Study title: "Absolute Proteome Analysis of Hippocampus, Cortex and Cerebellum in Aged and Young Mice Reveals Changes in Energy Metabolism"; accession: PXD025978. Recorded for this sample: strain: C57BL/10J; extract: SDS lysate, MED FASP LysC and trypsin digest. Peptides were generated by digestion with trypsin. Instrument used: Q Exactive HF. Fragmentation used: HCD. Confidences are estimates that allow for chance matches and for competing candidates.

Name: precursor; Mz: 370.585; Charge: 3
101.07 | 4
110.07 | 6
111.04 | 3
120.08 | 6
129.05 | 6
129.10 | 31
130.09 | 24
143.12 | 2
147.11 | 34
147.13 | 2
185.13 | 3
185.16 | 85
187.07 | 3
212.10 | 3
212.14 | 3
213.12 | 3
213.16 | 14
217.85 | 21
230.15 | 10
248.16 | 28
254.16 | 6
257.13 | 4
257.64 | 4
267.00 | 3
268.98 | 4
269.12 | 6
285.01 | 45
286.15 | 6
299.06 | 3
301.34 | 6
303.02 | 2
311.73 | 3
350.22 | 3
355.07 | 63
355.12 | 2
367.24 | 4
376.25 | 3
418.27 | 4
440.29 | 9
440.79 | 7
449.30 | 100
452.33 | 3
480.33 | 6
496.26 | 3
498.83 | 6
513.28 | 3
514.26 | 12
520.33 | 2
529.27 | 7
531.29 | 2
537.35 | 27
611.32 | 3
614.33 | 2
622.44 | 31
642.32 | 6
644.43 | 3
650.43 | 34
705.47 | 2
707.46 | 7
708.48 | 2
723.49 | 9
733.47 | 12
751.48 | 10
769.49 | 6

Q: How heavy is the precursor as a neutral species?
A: (m/z − 1.00728) × 3 = 1108.733 Da.

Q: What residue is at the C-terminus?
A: K, that is, lysine.

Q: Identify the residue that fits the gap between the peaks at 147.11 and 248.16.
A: Subtraction gives 101.05, which matches the residue mass of threonine (T) (101.05).

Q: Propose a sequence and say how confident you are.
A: LVPRLLGITK (prob. 99%)

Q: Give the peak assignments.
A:
ion	m/z
y1-H2O	129.10
y1-NH3	130.09
y1	147.11
a2	185.16
b2	213.16
y2-H2O	230.15
y2	248.16
int PR	254.16
int PRL	367.24
y4	418.27
y8-H2O++	440.29
y8-NH3++	440.79
y8++	449.30
int PRLL	480.33
y9++	498.83
int PRLLG	537.35
y6	644.43
int PRLLGI	650.43

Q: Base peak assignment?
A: Assignment for m/z 449.30: y8++, i.e. the last 8 residues (PRLLGITK), charge 2+.

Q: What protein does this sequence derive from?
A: Talin-1 (Tln1, P26039), residues 325 to 334; the same sequence is also encoded elsewhere (other genes: 1).

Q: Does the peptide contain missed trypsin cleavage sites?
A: Missed sites: 1, after R4.